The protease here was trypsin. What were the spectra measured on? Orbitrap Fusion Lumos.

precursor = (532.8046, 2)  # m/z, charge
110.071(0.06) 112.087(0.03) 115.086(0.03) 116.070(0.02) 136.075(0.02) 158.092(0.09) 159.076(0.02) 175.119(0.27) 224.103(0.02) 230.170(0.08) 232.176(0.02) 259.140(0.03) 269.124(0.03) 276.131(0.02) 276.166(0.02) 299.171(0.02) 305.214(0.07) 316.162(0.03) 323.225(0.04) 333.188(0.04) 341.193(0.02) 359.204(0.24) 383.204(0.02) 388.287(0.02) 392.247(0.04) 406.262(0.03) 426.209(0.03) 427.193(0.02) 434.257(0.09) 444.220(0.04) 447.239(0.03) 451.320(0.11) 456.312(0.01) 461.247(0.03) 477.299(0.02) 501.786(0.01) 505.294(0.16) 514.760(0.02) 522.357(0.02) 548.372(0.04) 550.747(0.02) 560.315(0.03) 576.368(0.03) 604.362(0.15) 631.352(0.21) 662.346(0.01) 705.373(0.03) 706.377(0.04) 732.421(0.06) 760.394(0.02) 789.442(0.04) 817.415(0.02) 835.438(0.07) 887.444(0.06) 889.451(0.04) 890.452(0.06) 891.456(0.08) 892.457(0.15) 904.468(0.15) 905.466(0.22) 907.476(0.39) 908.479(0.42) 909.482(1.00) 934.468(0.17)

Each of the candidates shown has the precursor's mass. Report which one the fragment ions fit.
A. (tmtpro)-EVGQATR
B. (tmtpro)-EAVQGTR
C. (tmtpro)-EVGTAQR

Candidate B. b and y ion matches: 5 for A, 11 for B and 3 for C.

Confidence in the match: 99%
Annotation: 175.119 y1 | 631.352 y6 | 505.294 b2 | 604.362 b3 | 434.257 b1 | 158.092 y1-NH3 | 305.214 whole tag | 732.421 b4 | 444.220 y4-NH3 | 789.442 b5 | 333.188 y3 | 461.247 y4 | 576.368 a3 | 316.162 y3-NH3 | 112.087 immonium R-NH3 | 259.140 y2-NH3 | 560.315 y5 | 406.262 a1 | 276.166 y2 | 299.171 int AVQ | 477.299 a2